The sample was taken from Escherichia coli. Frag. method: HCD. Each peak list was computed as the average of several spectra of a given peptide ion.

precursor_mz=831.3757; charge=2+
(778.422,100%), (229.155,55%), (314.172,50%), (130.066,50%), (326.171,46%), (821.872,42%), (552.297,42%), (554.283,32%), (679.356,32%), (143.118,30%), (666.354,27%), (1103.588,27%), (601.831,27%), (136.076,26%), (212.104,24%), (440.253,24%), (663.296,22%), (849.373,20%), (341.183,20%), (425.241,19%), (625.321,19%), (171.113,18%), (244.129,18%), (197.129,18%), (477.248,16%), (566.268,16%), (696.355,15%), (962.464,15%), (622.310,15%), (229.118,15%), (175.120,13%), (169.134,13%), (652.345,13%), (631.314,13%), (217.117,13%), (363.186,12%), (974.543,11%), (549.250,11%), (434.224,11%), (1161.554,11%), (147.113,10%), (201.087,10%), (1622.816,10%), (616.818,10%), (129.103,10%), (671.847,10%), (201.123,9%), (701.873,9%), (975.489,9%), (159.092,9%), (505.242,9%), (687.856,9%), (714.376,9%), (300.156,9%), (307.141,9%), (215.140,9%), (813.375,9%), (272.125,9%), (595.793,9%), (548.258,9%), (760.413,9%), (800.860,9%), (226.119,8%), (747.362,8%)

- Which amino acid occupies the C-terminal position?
  Lysine (K)

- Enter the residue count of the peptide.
  Residue count: 15.

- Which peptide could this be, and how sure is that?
  - GLGGGY(diox)YLWNDATDK [high]

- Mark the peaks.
  147.113 is y1; 363.186 is y3; 434.224 is y4; 549.250 is y5; 663.296 is y6; 849.373 is y7; 962.464 is y8; 171.113 is b2; 813.375 is b8; 129.103 is y1-18; 244.129 is y2-18; 143.118 is a2; 136.076 is Imm-Y; 159.092 is Imm-W

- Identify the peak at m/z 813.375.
  m/z 813.375 is identified as b8, representing the first 8 residues (GLGGGYYL), charge 1+.

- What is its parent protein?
  MltA-interacting protein (mipA, P0A908), residues 63 to 77.